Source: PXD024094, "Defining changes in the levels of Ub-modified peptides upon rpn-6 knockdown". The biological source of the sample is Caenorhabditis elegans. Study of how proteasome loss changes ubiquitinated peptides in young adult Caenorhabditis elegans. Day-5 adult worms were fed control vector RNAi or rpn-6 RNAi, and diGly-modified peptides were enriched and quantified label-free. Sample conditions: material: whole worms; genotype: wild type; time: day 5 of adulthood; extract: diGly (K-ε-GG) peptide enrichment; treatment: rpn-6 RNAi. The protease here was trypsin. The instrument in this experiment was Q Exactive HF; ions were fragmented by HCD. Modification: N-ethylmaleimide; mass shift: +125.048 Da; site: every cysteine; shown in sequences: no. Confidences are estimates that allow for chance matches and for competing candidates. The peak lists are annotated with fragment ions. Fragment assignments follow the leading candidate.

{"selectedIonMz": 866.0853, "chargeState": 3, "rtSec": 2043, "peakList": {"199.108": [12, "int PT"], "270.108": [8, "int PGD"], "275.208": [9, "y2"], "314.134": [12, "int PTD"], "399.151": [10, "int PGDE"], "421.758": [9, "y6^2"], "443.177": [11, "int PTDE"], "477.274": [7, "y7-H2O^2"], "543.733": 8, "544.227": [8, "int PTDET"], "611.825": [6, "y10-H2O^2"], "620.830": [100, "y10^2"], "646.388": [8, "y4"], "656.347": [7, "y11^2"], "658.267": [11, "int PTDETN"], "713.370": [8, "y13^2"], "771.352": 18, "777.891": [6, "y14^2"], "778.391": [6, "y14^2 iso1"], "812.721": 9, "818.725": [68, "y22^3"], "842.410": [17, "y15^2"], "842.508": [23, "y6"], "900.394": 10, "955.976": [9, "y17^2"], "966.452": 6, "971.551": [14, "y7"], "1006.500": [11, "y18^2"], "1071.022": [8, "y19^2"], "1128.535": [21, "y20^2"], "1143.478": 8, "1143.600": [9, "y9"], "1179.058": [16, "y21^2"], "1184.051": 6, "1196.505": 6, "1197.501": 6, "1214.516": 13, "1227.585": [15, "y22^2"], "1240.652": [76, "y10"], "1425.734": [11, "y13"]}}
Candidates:
#1 AAPTDETNIEEGGAPGDEPVK(gg)EKK (confidence 85%)
#2 AAPTDETNIEEGGAPGDEPVKEK(gg)K (confidence 10%)
Modified residues: a diglycine remnant of ubiquitin on K21; Formula: C108H174N30O44; Calculated monoisotopic mass: 2595.2300 Da; Mass error: +1.6 ppm; Intensity explained: 86%; Backbone bonds with an ion: 16 of 23; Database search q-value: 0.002; Protein: Caveolin-1 (cav-1, Q94051); Species: Caenorhabditis elegans; Neutral mass: 2595.234 Da; Order not fixed by the main ion series: N8-I9, G16-D17, P19-V20, K21-E22